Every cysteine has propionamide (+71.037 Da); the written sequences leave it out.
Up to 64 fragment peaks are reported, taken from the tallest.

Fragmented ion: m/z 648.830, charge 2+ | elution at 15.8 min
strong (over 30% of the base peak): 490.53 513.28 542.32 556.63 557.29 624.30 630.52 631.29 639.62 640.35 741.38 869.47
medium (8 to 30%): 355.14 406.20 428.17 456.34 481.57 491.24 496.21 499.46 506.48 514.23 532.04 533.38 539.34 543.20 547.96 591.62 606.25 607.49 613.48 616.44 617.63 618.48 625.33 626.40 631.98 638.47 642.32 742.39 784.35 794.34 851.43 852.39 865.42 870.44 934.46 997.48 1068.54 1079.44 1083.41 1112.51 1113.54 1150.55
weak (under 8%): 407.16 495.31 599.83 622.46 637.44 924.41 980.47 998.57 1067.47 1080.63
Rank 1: ALDQQVEGTHAK (very high, 99%)
Chemical formula: C54H89N17O20
Monoisotopic mass: 1295.6470 Da
Cleavages seen: 11 of 11
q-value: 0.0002
Neutral mass: 1295.645 Da
Stretches of unproven order: none
Fragment matches: 355.14 (y3 +HAK), 456.34 (y4 +T), 513.28 (y5 +G), 642.32 (y6 +E), 741.38 (y7 +V), 869.47 (y8 +Q), 997.48 (y9 +Q), 499.46 (y9++), 1112.51 (y10 +D), 556.63 (y10++), 613.48 (y11++ +L), 428.17 (b4), 784.35 (b7 +QVE), 1079.44 (b10 +GTH), 1150.55 (b11 +A), 495.31 (y5-H2O), 496.21 (y5-NH3), 851.43 (y8-H2O), 852.39 (y8-NH3), 980.47 (y9-NH3), 637.44 (b6-H2O), 924.41 (b9-H2O), 639.62 (precursor-H2O++), 514.23 (y5 13C), 742.39 (y7 13C), 870.44 (y8 13C), 998.57 (y9 13C), 1080.63 (b10 13C), 1113.54 (y10 13C)

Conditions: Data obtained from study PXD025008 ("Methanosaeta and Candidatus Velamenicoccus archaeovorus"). Sample conditions: run type: fraction series; organism: Methanosaeta and Candidatus Velamenicoccus archaeovorus (enrichment culture); material: cells; medium: methanogenic medium with limonene as carbon source; extract: 10 000 S pellet (10kS cells); fraction: gel slice 02. The digesting enzyme was trypsin. MS/MS on LTQ Orbitrap Velos, fragmentation by CID. Fragments were measured at unit resolution, so match them within 0.5 m/z.